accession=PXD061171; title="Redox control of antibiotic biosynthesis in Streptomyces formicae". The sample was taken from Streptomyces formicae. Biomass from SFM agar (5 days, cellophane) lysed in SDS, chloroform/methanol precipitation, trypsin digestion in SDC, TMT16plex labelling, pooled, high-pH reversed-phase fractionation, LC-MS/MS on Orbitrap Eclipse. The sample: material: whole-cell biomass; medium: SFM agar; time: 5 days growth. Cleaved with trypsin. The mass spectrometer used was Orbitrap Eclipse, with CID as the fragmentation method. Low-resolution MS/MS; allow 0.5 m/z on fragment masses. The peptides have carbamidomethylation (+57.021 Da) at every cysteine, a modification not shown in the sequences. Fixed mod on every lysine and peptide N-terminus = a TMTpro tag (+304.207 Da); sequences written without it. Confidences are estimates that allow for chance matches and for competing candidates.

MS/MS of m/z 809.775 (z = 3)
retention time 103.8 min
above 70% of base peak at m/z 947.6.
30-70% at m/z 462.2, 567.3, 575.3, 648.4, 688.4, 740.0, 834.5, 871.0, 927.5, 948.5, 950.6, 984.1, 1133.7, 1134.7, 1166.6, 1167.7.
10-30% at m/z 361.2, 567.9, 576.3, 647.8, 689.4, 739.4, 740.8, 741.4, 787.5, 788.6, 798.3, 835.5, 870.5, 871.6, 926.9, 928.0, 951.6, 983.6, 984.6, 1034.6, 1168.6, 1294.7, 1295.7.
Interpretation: LSTLDLWQDTYVLLTGER
Confidence: 99%
PTMs: only the fixed ones; Elemental formula: C104[13C]7H176N24[15N]2O34; Calculated monoisotopic mass: 2426.3018 Da; Intensity explained: 67%; Bonds covered: 10 of 17; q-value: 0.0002; Protein match: Monooxygenase (KY5_6676, A0A291QJQ1); Protein positions: 445-462; Species: Streptomyces formicae
Peak labels:
| m/z | ion |
|---|---|
| 361.2 | y3 |
| 462.2 | y4 |
| 575.3 | y5 |
| 688.4 | y6 |
| 787.5 | y7 |
| 950.6 | y8 |
| 1166.6 | y10 |
| 1294.7 | y11 |
| 647.8 | y11 2+ |
| 834.5 | b5 |
| 947.6 | b6 |
| 1133.7 | b7 |
| 739.4 | b10 2+ |
| 870.5 | b12 2+ |
| 927.5 | b13 2+ |
| 983.6 | b14 2+ |
| 1034.6 | b15 2+ or y9-NH3 |
| 576.3 | y5 isotope |
| 689.4 | y6 isotope |
| 788.6 | y7 isotope |
| 835.5 | b5 isotope |
| 948.5 | b6 isotope |
| 951.6 | y8 isotope |
| 1134.7 | b7 isotope |
| 1167.7 | y10 isotope |